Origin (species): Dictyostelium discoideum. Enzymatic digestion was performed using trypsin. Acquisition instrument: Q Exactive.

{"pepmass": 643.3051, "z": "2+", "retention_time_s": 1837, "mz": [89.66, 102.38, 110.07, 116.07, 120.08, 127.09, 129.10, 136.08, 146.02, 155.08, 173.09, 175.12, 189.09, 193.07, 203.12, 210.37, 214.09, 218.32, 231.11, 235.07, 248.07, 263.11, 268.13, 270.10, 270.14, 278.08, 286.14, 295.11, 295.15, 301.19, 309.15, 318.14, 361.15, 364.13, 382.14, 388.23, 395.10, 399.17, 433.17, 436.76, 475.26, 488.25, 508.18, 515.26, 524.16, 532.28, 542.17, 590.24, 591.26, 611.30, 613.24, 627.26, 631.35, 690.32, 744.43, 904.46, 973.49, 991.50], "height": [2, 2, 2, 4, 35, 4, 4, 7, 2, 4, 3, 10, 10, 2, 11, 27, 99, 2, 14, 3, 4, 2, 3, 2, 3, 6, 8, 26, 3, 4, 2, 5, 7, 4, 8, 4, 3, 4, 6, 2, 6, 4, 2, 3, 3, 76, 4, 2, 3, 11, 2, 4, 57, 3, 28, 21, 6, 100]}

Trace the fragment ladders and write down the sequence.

The precursor m/z of 643.3051 at charge 2+ translates to a neutral mass of 1284.596 Da.

y series, C-terminal end first, starting from the mass of water plus a proton (19.018):
y1 175.12: +156.10 = R
y3 388.23: +213.11 = possibly G + R, or N + V (order not shown)
y4 475.26: +87.03 = S
y5 532.28: +57.02 = G
y6 631.35: +99.07 = V
y7 744.43: +113.08 = L/I
y8 904.46: +160.03 = C(+57.02)
y9 991.50: +87.04 = S
Whole peptide (MH+) minus the last y ion: 294.10 = possibly F + M(+15.99), or M + Y (order not shown)

b series (read from the N-terminus; start 1.007, a proton):
b2 295.11: +294.10 = possibly F + M(+15.99), or M + Y (order not shown)
b3 382.14: +87.03 = S
b4 542.17: +160.03 = C(+57.02)

Putting the steps together: {294.10}SC(+57.02)LVGS{213.11}R. This is not a full sequence. I and L are not distinguished.

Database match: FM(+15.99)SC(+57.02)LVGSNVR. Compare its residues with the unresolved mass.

Gap 294.10 -> FM(+15.99) (294.104)
Gap 213.11 -> NV (213.111)
Its calculated mass is 1284.595 Da, and the precursor gives 1284.596.

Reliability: firm
Assignments: immonium F = 120.08; y1 = 175.12; b2-64 = 231.11; internal M(+15.99)S = 235.07; internal SC(+57.02) = 248.07; b2 = 295.11; b3-64 = 318.14; internal SC(+57.02)L = 361.15; b3-18 = 364.13; b3 = 382.14; y3 = 388.23; internal M(+15.99)SC(+57.02) = 395.10; y4 = 475.26; internal M(+15.99)SC(+57.02)L = 508.18; y5-17 = 515.26; b4-18 = 524.16; y5 = 532.28; b4 = 542.17; b5-64 = 591.26; p-64^2 = 611.30; y6 = 631.35; y7 = 744.43; y8 = 904.46; y9-18 = 973.49; y9 = 991.50